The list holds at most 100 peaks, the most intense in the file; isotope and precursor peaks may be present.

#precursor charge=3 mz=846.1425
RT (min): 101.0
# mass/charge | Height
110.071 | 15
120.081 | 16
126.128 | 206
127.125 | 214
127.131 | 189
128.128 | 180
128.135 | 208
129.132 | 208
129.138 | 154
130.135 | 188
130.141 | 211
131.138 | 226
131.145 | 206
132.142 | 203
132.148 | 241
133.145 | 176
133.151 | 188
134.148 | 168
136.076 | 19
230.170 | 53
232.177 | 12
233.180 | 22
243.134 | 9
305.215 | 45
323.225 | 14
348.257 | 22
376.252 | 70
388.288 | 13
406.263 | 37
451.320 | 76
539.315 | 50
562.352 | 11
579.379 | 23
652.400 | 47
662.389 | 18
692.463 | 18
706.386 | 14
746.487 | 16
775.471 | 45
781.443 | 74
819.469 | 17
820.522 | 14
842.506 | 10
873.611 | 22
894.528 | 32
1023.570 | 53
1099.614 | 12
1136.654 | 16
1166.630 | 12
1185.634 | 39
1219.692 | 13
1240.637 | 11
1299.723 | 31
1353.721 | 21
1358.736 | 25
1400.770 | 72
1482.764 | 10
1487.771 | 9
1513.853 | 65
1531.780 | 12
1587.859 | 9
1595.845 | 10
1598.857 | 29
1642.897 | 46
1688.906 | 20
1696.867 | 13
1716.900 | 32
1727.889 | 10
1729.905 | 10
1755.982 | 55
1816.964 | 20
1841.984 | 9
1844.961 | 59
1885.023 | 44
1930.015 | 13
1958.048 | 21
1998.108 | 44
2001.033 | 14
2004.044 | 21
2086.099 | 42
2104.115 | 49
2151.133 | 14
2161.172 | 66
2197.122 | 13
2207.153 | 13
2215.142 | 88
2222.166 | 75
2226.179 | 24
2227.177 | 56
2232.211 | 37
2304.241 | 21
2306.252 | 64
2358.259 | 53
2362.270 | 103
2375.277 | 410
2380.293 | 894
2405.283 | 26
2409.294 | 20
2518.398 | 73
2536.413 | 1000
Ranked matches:
1. (+304.21)-AYLELEITLSQEQIQK(+304.21) plus a sodium ion in place of a proton (+21.982 Da), site not determined | probable
From protein: Reticulon-1 (Rtn1, Q64548); Position in protein: 660-675; Organism: Rattus norvegicus; Measured neutral mass: 2535.406 Da
Identified fragments: 2536.413 = precursor, 132.148 = reporter, 131.138 = reporter, 127.125 = reporter, 130.141 = reporter, 129.132 = reporter, 128.135 = reporter, 126.128 = reporter, 131.145 = reporter, 132.142 = reporter, 127.131 = reporter, 130.135 = reporter, 133.151 = reporter, 128.128 = reporter, 133.145 = reporter, 134.148 = reporter, 129.138 = reporter, 451.320 = y1, 781.443 = b4, 1400.770 = y9, 376.252 = b1, 2161.172 = y15, 1513.853 = y10, 1844.961 = b13, 1755.982 = y12, 1023.570 = b6, 539.315 = b2, 652.400 = b3, 1642.897 = y11, 305.215 = intact tag, 1885.023 = y13, 1998.108 = y14, 2086.099 = b15, 894.528 = b5, 1716.900 = b12, 1299.723 = y8, 579.379 = y2, 348.257 = a1, 1958.048 = b14, 1688.906 = a12, 1816.964 = a13, 136.076 = immonium Y, 692.463 = y3, 1136.654 = b7, 820.522 = y4, 1219.692 = b8-H2O, 1099.614 = y6, 562.352 = y2-NH3

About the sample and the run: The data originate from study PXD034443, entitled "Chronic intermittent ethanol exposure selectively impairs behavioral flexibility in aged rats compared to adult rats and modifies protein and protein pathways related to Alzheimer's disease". Organism(s): Rattus norvegicus. The proteins were cleaved with trypsin. Acquisition was done on Q Exactive HF.